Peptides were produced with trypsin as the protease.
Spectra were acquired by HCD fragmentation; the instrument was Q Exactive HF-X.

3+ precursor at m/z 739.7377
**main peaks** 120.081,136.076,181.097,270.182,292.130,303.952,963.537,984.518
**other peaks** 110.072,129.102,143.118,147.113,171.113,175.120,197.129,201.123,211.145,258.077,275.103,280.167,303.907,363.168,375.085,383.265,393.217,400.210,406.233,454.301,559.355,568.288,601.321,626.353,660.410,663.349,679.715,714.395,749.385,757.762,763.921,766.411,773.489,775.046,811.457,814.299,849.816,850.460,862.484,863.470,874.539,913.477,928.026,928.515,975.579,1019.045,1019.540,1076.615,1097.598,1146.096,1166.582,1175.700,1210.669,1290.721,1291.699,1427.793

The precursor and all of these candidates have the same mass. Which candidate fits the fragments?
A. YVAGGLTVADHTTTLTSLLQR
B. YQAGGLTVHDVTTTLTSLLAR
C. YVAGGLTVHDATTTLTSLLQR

Option B: YQAGGLTVHDVTTTLTSLLAR.

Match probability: 0.99
Fragment ions:
| m/z | ion |
|---|---|
| 110.07 | Imm-H |
| 136.08 | Imm-Y |
| 175.12 | y1+ |
| 201.12 | int TV |
| 275.10 | b2-NH3+ |
| 292.13 | b2+ |
| 363.17 | b3+ |
| 559.36 | y5+ |
| 660.41 | y6+ |
| 714.40 | y13++ |
| 763.92 | y14++ |
| 773.49 | y7+ |
| 862.48 | y16-NH3++ |
| 874.54 | y8+ |
| 928.03 | y18++ |
| 963.54 | y19++ |
| 975.58 | y9+ |
| 1019.05 | y20-NH3++ |
| 1019.54 | y20-NH3++ isotope |
| 1076.62 | y10+ |
| 1175.70 | y11+ |
| 1290.72 | y12+ |
| 1427.79 | y13+ |
Probably mixed in: GLVLIAFSQYLQK [z=2] - y1+ 147.11, b2+ 171.11, b3+ 270.18, b4+ 383.27, y6+ 766.41, y7+ 913.48, y8+ 984.52, y9+ 1097.60